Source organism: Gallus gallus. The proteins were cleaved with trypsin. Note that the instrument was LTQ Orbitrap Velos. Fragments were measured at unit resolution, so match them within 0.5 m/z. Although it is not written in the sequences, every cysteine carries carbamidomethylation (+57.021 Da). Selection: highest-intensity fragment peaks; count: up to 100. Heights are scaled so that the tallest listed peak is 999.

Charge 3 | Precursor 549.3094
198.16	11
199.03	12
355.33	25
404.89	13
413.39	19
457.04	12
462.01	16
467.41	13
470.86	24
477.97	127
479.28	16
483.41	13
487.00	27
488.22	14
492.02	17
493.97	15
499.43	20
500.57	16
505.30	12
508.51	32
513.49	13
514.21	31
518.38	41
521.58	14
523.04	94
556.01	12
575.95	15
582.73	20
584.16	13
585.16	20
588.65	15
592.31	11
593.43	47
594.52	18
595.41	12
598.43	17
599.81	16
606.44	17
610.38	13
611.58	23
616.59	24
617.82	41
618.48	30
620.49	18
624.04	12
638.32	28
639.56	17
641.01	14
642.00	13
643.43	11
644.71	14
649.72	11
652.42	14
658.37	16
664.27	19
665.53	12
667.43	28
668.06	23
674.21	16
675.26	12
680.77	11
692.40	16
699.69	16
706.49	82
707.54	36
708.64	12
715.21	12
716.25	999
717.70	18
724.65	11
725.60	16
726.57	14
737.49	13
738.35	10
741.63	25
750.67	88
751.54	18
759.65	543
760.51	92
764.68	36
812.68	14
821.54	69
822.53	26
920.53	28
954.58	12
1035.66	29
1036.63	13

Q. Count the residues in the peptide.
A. It has 15 residues.

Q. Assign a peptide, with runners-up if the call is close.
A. KSPVAKDVDLDFLAK (very strong, 99%)

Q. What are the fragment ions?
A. 470.86 b9^2 | 477.97 y13^3 | 611.58 b6 | 617.82 y11^2 | 667.43 y12^2 | 706.49 y6 | 707.54 y6 M+1 | 716.25 y13^2 | 741.63 b14-H2O^2 | 750.67 b14^2 or y14-H2O^2 | 759.65 y14^2 | 821.54 y7 | 822.53 y7 M+1 | 920.53 y8

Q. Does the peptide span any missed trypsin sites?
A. The missed-cleavage count is 2, with no cut after K1 and K6.

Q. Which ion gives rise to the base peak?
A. m/z 716.25, ion y13^2, the last 13 residues (PVAKDVDLDFLAK), charge 2+.

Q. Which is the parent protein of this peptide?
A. Transitional endoplasmic reticulum ATPase (VCP, A0A8V0YHC8), residues 707 to 721 (not unique: other genes encoding it, 1).